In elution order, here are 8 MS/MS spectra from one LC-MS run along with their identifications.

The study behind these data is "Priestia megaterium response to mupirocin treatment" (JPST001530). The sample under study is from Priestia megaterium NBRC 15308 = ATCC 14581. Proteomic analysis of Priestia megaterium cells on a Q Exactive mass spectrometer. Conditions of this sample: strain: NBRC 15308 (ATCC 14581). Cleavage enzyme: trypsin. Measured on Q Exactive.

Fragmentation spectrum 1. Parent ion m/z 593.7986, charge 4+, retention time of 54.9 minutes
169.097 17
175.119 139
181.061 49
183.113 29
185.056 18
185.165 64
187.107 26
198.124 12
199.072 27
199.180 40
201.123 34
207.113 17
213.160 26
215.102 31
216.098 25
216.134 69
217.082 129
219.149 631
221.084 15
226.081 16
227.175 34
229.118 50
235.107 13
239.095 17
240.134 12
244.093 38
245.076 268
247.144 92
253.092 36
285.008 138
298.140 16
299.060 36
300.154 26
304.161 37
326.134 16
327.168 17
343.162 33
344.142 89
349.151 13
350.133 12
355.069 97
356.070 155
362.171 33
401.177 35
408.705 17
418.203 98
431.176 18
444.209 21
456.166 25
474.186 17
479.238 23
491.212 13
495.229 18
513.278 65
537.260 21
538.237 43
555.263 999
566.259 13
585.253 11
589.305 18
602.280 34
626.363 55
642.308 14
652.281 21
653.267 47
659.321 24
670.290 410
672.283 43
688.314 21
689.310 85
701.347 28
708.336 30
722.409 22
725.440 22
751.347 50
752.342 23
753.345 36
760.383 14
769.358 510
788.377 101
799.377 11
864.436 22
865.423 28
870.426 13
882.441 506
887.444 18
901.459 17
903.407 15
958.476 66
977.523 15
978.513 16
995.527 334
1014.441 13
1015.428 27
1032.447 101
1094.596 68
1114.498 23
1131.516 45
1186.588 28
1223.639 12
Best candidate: FVDEVSKETNEVILVDHNER
Probability correct: 0.99
PTMs: none
Matched intensity: 76%
Source protein: Probable manganese-dependent inorganic pyrophosphatase (ppaC, A0A0B6AIG3)
Residues: 60-79
What each peak is: 555.263 y4, 219.149 a2, 769.358 y6, 882.441 y7, 670.290 y5, 995.527 y8, 245.076 int(DE), 175.119 y1, 217.082 int(DE-CO), 788.377 b7-NH3, 418.203 y3, 247.144 b2, 344.142 int(VDE), 216.134 int(SK), 1094.596 y9, 185.165 int(VI-CO), 751.347 y6-H2O, 229.118 int(EV), 653.267 y5-NH3, 538.237 y4-NH3, 199.180 int(IL-CO), 244.093 int(NE), 304.161 y2, 253.092 int(DH), 401.177 y3-NH3, 201.123 int(EV-CO), 227.175 int(IL), 362.171 b3, 343.162 int(NEV), 215.102 int(VD), 1186.588 p(2+), 865.423 y7-NH3, 187.107 int(VS), 213.160 int(VI), 216.098 int(TN), 864.436 y7-H2O, 652.281 y5-H2O, 444.209 int(TNEV), 431.176 int(DEVS), 169.097 int(VS-H2O), 474.186 int(ETNE), 326.134 int(VDE-H2O), 226.081 int(NE-H2O), 977.523 y8-H2O, 491.212 b4, 1223.639 y10, 198.124 int(SK-H2O)

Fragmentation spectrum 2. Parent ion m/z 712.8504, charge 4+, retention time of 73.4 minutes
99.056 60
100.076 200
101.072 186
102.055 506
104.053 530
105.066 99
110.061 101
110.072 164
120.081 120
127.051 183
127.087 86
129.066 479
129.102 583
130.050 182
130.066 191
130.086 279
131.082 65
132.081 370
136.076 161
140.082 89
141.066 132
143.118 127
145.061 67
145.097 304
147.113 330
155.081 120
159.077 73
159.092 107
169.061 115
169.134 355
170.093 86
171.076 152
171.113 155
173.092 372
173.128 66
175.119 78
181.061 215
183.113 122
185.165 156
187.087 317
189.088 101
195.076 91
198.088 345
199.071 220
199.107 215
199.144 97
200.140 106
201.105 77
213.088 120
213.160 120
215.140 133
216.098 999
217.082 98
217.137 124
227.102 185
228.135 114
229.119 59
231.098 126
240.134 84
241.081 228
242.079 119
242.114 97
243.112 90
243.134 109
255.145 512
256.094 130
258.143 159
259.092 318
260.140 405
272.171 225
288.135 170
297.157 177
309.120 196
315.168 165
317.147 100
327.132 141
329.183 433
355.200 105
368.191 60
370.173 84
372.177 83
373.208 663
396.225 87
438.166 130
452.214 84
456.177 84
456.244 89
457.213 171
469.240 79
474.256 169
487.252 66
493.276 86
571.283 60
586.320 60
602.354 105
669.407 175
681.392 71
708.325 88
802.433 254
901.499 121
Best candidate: ATSQVVLMGSEEGGTEIEEVAEKTPEK
Probability correct: 0.90
PTMs: none
Matched intensity: 42%
Source protein: Succinate--CoA ligase [ADP-forming] subunit beta (sucC, A0A0B6AYZ8)
Residues: 117-143
What each peak is: 216.098 int(GGT), 373.208 y3, 129.102 y1-H2O, 104.053 imm(M), 102.055 imm(E), 329.183 int(AEK), 173.092 b2, 198.088 int(GGT-H2O), 147.113 y1, 145.097 a2, 130.086 y1-NH3, 802.433 y7, 101.072 imm(Q), 297.157 int(SQV-H2O), 474.256 y4, 315.168 int(SQV), 258.143 y2-H2O, 901.499 y8, 155.081 b2-H2O, 355.200 y3-H2O, 602.354 y5, 317.147 int(TSQ), 242.114 b3-H2O, 456.244 y4-H2O, 370.173 b4-H2O, 372.177 int(EIE), 469.240 b5-H2O, 681.392 b7-H2O, 487.252 b5, 586.320 b6, 229.119 y4-NH3(2+)

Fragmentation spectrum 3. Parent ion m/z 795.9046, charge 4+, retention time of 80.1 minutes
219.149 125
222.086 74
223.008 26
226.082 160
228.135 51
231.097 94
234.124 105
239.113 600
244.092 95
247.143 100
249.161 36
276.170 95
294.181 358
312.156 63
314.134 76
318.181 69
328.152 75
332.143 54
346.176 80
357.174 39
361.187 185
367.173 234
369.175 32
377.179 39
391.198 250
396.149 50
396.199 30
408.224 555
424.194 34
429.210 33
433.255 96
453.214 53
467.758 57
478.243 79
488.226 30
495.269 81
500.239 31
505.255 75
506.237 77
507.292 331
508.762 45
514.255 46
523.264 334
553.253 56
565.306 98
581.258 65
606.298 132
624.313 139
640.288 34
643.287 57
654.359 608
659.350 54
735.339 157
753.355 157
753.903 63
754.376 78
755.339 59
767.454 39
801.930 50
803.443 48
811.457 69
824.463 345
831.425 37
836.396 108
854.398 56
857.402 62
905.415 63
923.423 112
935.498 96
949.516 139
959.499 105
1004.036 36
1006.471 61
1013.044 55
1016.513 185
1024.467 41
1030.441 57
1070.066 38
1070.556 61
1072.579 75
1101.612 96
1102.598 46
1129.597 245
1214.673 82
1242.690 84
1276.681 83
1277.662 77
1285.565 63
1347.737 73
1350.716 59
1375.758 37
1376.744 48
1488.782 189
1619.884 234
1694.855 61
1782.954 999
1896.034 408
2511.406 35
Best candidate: THQGVTETSTNEIYLRPETAQGIFVNFK
Probability correct: 0.99
PTMs: none
Matched intensity: 72%
Source protein: Glycine--tRNA ligase (glyS, A0A0B6AN91)
Residues: 155-182
What each peak is: 1782.954 y15, 654.359 y5, 239.113 b2, 408.224 y3, 1896.034 y16, 294.181 y2, 824.463 y7, 523.264 b5, 507.292 y4, 391.198 y3-NH3, 367.173 b3, 1619.884 y14, 1488.782 y13-H2O, 361.187 int(FVN), 226.082 int(NE-H2O), 735.339 b7-H2O, 753.355 b7, 624.313 b6, 606.298 b6-H2O, 219.149 int(FV-CO), 923.423 b9-H2O, 836.396 b8-H2O, 247.143 int(FV), 433.255 int(YLR), 935.498 y8-NH3, 276.170 y2-H2O, 244.092 int(NE), 231.097 int(TE), 495.269 a5, 506.237 b5-NH3, 314.134 int(TET-H2O), 505.255 b5-H2O, 328.152 int(PET), 318.181 int(GIF), 753.903 y13(2+), 1285.565 b12, 1350.716 y12, 643.287 b12(2+), 854.398 b8, 1013.044 y17(2+), 332.143 int(TET), 801.930 y14-NH3(2+), 1024.467 b10-H2O, 377.179 b7(2+), 767.454 y6, 1070.066 y18(2+), 1004.036 y17-H2O(2+), 424.194 b4, 396.199 a4

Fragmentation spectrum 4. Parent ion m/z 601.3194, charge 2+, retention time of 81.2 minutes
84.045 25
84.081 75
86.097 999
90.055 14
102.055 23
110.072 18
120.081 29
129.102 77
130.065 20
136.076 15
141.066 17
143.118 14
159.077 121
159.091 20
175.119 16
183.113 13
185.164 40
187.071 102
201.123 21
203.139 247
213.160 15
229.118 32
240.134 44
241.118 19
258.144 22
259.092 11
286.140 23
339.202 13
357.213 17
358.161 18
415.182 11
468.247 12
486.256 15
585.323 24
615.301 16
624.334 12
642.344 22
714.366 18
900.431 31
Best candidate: DAVEKVEEVLA
Probability correct: 0.99
PTMs: none
Matched intensity: 84%
Source protein: Large ribosomal subunit protein uL4 (rplD, A0A0B6AFX0)
Residues: 197-207
What each peak is: 86.097 imm(L/I), 203.139 y2, 159.077 a2, 187.071 b2, 84.081 imm(K-NH3), 185.164 int(VL-CO), 229.118 int(VE), 900.431 b8, 84.045 imm(E-H2O), 286.140 b3, 102.055 imm(E), 258.144 a3, 642.344 b6, 201.123 int(VE-CO), 358.161 int(VEE), 357.213 int(VEK), 213.160 int(VL), 486.256 int(EKVE), 90.055 y1, 339.202 int(VEK-H2O), 624.334 b6-H2O, 415.182 b4, 259.092 int(EE)

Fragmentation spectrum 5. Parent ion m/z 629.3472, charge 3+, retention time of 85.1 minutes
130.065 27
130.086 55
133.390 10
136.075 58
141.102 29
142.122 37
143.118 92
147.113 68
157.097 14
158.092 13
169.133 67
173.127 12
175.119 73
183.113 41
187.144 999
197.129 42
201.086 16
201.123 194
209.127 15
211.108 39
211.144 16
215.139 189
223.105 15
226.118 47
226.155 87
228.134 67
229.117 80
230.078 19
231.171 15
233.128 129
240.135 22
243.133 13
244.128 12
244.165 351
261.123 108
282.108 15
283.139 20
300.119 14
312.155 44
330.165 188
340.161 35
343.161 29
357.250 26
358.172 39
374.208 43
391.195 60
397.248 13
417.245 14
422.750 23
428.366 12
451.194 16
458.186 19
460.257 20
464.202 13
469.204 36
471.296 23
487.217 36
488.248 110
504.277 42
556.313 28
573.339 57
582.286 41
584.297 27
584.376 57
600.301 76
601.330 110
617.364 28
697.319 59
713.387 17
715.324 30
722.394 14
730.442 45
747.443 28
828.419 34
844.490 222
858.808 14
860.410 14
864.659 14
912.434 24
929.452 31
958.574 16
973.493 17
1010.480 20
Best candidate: TLDIGGDKELPYLNLPK
Probability correct: 0.99
PTMs: none
Matched intensity: 73%
What each peak is: 187.144 a2, 244.165 y2, 844.490 y7, 201.123 int(LD-CO), 215.139 b2, 330.165 b3, 233.128 int(PY-CO), 488.248 int(PYLN), 601.330 int(PYLNL), 261.123 int(PY), 226.155 y2-H2O, 229.117 int(LD), 147.113 y1, 228.134 int(LN), 391.195 int(YLN), 136.075 imm(Y), 584.376 y5, 130.086 y1-NH3, 312.155 b3-H2O, 374.208 int(LPY), 197.129 b2-H2O, 504.277 int(YLNL), 358.172 int(GGDK), 929.452 b9, 343.161 int(DIGG), 747.443 y6, 357.250 y3, 912.434 b9-NH3, 471.296 y4, 422.750 y7(2+), 230.078 int(GGD), 713.387 y13-H2O(2+), 211.144 int(LP), 722.394 y13(2+), 243.133 int(EL), 244.128 int(DK)

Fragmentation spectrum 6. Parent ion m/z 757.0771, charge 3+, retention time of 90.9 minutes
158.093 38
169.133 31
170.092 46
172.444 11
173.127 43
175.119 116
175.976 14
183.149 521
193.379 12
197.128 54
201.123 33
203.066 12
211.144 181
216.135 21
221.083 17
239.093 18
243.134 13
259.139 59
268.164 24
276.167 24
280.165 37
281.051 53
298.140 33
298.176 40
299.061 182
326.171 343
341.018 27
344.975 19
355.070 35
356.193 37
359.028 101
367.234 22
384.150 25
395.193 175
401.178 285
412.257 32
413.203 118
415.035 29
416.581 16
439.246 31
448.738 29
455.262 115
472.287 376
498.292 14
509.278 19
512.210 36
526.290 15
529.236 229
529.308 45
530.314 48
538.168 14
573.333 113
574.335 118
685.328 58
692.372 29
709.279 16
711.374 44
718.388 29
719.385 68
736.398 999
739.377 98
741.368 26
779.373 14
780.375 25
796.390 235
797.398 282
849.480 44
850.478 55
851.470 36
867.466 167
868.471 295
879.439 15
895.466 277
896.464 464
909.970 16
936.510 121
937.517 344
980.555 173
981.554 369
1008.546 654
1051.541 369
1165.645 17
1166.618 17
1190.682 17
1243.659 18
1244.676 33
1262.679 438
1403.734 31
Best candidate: REDQPIGVLPIDSIYTPVTR
Probability correct: 0.99
PTMs: none
Matched intensity: 61%
Source protein: DNA-directed RNA polymerase subunit alpha (rpoA, A0A0B6AEF3)
Residues: 156-175
What each peak is: 736.398 y6, 1008.546 b9, 183.149 int(PI-CO), 472.287 y4, 1051.541 y9, 326.171 int(PID), 401.178 b3, 895.466 b8, 796.390 b7, 529.236 b4, 211.144 int(PI), 980.555 a9, 867.466 a8, 936.510 y8, 413.203 int(PIDS), 175.119 y1, 455.262 y4-NH3, 573.333 y5, 739.377 b6, 259.139 y2-NH3, 197.128 int(PV), 849.480 y7, 711.374 a6, 173.127 int(SI-CO), 298.176 int(TPV), 158.093 y1-NH3, 280.165 int(TPV-H2O), 512.210 b4-NH3, 201.123 int(SI), 169.133 int(PV-CO), 718.388 y6-H2O, 384.150 b3-NH3, 276.167 y2, 268.164 int(PIG), 367.234 int(PIGV), 1243.659 y11-H2O, 526.290 int(PIDSI), 779.373 b7-NH3, 203.066 int(DS)

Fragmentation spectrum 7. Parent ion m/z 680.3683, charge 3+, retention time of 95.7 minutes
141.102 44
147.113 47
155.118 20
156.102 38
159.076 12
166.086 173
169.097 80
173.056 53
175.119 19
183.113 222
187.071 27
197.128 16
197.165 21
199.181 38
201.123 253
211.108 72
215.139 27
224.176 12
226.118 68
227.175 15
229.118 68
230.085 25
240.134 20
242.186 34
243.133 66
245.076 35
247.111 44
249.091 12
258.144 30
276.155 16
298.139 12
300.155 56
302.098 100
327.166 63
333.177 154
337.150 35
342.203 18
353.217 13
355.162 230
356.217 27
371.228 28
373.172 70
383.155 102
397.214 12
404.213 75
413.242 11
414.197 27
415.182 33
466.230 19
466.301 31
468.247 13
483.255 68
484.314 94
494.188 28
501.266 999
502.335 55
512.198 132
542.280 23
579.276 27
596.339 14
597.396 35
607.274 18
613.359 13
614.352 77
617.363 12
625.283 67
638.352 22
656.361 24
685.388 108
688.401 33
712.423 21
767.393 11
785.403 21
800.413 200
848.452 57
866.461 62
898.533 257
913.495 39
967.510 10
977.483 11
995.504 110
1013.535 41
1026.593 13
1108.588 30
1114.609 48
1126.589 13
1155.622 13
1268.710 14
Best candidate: EVGDELKLELIDAIPAGEK
Probability correct: 0.99
PTMs: none
Matched intensity: 70%
Source protein: Threonine--tRNA ligase (thrS, A0A0B6AR13)
Residues: 155-173
What each peak is: 501.266 y5, 201.123 a2, 355.162 int(PAGE), 800.413 y8, 333.177 y3, 512.198 b5-H2O, 995.504 b9-H2O, 685.388 y7, 383.155 b4-H2O, 302.098 int(GDE), 484.314 int(ELKL), 169.097 int(PA), 614.352 y6, 404.213 y4, 211.108 b2-H2O, 229.118 b2, 226.118 int(PAG), 483.255 y5-H2O, 625.283 b6-H2O, 243.133 int(EL), 866.461 b8-H2O, 300.155 int(IDA), 173.056 int(GD), 147.113 y1, 141.102 int(PA-CO), 913.495 y9, 199.181 int(LI-CO), 245.076 int(DE), 242.186 int(LK), 415.182 int(GDEL), 1108.588 b10-H2O, 258.144 a3, 371.228 int(ELK), 215.139 int(EL-CO), 187.071 int(DA), 356.217 int(LEL), 342.203 int(LID), 276.155 y2, 227.175 int(LI), 596.339 y6-H2O, 1268.710 y12, 353.217 int(AIPA), 1126.589 b10, 1155.622 y11, 159.076 int(DA-CO), 413.242 int(LIDA)

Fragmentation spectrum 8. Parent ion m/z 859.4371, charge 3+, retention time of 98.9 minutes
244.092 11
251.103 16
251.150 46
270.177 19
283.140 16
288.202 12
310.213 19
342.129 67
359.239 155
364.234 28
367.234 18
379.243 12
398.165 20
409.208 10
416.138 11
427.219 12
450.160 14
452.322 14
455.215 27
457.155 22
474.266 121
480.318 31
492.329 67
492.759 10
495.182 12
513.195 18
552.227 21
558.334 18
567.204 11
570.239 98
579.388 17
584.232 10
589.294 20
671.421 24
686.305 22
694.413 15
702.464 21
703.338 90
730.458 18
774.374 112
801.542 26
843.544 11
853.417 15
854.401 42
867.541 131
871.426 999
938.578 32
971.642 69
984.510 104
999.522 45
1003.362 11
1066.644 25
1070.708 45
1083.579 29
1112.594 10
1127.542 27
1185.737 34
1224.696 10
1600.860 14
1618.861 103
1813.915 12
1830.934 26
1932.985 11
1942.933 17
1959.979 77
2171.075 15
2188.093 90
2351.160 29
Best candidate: GADMVFVTAGMGGGTGTGAAPVIAQIAR
Probability correct: 0.90
PTMs: none
Matched intensity: 12%
Source protein: Cell division protein FtsZ (ftsZ, A0A0B6AKV2)
Residues: 95-122
What each peak is: 359.239 y3, 867.541 y8, 938.578 y9, 1066.644 y11, 671.421 y6, 558.334 y5, 244.092 b3, 1224.696 y13
Apparently also in the isolation window: KLHIPIVGIVDTNCDPDEIDYVIPANDDAIR (4+), giving 288.202 y2, 379.243 b3, 474.266 y4, 492.329 b4, 589.294 y5, 702.464 b6, 703.338 y6, 774.374 y7, 871.426 y8, 971.642 b9, 984.510 y9, 1070.708 b10, 1083.579 y10, 1185.737 b11, 1618.861 b15, 1830.934 b17, 1959.979 b18, 2188.093 b20, 2351.160 b21